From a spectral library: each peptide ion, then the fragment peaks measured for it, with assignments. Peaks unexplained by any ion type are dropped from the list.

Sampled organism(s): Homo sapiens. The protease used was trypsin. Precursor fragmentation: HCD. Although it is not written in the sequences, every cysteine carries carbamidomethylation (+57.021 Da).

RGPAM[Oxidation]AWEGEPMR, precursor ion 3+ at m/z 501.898
102.056 14 imm E
159.092 100 imm W
175.119 33 y_1+
202.110 9 y_3++
230.129 9 internal-AW-CO
258.123 7 internal-AW
265.131 36 b_5++
300.648 6 b_6++
382.221 39 b_4+
386.185 13 y_3-NH3+
393.690 7 b_7++
403.212 54 y_3+
465.257 6 b_5-CH4SO+
529.257 37 b_5+
532.258 6 y_4+
536.293 10 b_6-CH4SO+
572.298 29 a_6+
589.276 99 y_5+
600.292 86 b_6+
700.303 23 y_6-H2O+
718.318 84 y_6+
786.370 27 b_7+
904.395 14 y_7+
975.430 10 y_8+
Chance of being right: 99%

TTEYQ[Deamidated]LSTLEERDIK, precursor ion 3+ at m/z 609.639
102.055 37 imm E
129.102 75 y_1-H2O+
130.086 100 y_1-NH3+
136.075 86 imm Y
147.113 76 y_1+
175.107 72 a_2+
185.092 54 b_2-H2O+
187.144 9 internal-TL-CO
201.123 9 internal-LS
203.102 62 b_2+
215.139 16 internal-TL
231.097 9 internal-TE
260.196 89 y_2+
265.118 27 internal-EY-CO
275.102 17 internal-EY-H2O
293.113 37 internal-EY
314.134 25 b_3-H2O+
602.329 34 y_10++
657.842 22 y_11-H2O++
660.362 31 y_5+
666.848 25 y_11++
719.323 22 b_6-H2O+
748.385 74 y_12++
789.400 17 y_6+
803.899 25 y_13-H2O++
812.904 55 y_13++
902.477 23 y_7+
1003.530 19 y_8+
1090.565 30 y_9+
Chance of being right: 99%

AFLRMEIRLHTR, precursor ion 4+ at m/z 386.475
110.072 6 imm H
112.088 4 imm R-NH3
120.082 97 imm F
158.093 4 y_1-NH3+
175.120 24 y_1+
191.119 55 a_2+
207.118 3 y_3++
219.114 6 b_2+
251.152 3 internal-LH
263.660 4 y_4++
270.194 9 internal-LR
276.169 9 y_2+
389.247 4 y_6-H2O++
389.744 6 y_6-NH3++
398.254 100 y_6++
404.567 6 y_9+++
413.228 12 y_3+
417.261 5 internal-FLR
442.262 91 y_10+++
462.773 3 y_7++
491.285 59 y_11+++
526.313 19 y_4+
528.297 16 y_8++
530.278 34 internal-LRME
548.304 2 internal-FLRM
597.834 8 y_9-NH3++
654.377 4 y_10-NH3++
665.386 4 y_5-NH3+
Chance of being right: 99%